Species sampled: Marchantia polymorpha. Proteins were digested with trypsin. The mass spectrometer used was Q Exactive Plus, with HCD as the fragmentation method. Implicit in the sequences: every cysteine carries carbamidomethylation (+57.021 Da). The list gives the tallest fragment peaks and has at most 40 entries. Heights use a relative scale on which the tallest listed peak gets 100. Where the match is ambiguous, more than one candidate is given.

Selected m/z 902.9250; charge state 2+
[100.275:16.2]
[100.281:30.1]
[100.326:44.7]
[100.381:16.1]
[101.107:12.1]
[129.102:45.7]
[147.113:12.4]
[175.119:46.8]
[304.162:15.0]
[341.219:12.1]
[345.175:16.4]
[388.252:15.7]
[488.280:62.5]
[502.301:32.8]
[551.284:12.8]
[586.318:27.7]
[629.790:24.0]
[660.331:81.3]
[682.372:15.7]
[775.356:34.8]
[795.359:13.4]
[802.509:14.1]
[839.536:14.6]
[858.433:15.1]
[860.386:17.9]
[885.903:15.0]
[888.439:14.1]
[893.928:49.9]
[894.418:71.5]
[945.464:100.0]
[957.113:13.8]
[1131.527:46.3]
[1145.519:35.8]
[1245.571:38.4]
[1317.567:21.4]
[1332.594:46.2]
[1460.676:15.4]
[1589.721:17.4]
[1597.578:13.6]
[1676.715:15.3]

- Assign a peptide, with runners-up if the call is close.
  KSEQSNWGIDGDAIER
Assignment confidence: confident

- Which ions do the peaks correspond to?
  175.119: y(1) +R, 304.162: y(2) +E, 488.280: y(4) +AI, 660.331: y(6) +GD, 775.356: y(7) +D, 888.439: y(8) +I, 945.464: y(9) +G, 1131.527: y(10) +W, 1245.571: y(11) +N, 1332.594: y(12) +S, 1460.676: y(13) +Q, 1589.721: y(14) +E, 795.359: y(14)²⁺, 345.175: b(3) +KSE, 860.386: b(7), 1145.519: b(10) +GID, 1317.567: b(12) +GD, 101.107: a(1), 893.928: parent-H2O²⁺, 894.418: parent-NH3²⁺

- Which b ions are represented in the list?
  b3, b7, b10 and b12.

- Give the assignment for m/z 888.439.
  The ion y(8) accounts for m/z 888.439: the last 8 residues (IDGDAIER), charge 1+.

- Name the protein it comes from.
  Tyrosine-protein phosphatase domain-containing protein (AXG93_669s1190, A0A176WA32), residues 488 to 503 (not unique: other genes encoding it, 1).